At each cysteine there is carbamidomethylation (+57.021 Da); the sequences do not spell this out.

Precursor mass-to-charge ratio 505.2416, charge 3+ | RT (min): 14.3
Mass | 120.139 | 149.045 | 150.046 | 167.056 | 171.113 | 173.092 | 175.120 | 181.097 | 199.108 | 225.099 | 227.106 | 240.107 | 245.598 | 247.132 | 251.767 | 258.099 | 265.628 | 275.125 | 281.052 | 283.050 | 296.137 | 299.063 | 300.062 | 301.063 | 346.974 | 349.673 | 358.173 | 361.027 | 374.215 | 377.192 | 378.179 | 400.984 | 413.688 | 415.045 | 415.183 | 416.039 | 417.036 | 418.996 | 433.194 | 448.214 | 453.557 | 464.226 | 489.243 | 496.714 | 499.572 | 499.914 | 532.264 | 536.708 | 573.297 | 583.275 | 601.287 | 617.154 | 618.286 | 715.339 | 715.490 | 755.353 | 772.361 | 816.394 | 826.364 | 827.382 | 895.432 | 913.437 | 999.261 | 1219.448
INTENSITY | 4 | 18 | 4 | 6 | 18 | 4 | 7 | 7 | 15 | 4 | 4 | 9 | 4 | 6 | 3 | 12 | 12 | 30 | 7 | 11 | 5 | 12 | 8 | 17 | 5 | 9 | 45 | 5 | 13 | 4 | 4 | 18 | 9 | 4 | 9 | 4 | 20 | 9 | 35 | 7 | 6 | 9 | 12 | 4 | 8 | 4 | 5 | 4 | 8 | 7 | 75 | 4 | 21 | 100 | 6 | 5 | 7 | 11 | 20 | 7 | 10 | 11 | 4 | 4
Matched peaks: 175.12 y1 +R; 374.22 y3 +QA; 489.24 y4 +D; 618.29 y5 +E; 715.34 y6 +P; 358.17 y6(2+); 816.39 y7 +T; 913.44 y8 +P; 275.13 b2 +HH; 433.19 b4 +SA; 265.63 b5(2+) +P; 601.29 b6 +A; 349.67 b7(2+) +P; 895.43 y8-H2O; 448.21 y8-H2O(2+); 532.26 y10-H2O(2+); 415.18 b4-H2O; 583.28 b6-H2O; 247.13 a2; 499.57 precursor-NH3(3+); 171.11 int PT-CO; 181.10 int PT-H2O; 199.11 int PT; 225.10 int HS; 296.14 int HSA
Proposed sequence: HHSAPAPTPEDQAR
Certainty: 99%
Formula: C63H96N22O22
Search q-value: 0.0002
Protein's organism: Aspergillus oryzae
Stretches of unproven order: S3-A4, Q12-A13

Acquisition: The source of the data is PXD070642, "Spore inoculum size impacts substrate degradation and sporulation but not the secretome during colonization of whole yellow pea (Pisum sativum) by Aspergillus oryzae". The study's record names Lathyrus oleraceus and Aspergillus oryzae RIB40. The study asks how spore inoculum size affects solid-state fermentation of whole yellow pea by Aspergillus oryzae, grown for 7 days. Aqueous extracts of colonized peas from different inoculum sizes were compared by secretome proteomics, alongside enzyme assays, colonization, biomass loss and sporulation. Sample conditions: material: aqueous extract of colonized pea; time: 7 days; medium: whole yellow pea (solid-state fermentation). The digestion used trypsin. The data come from Orbitrap Exploris 480.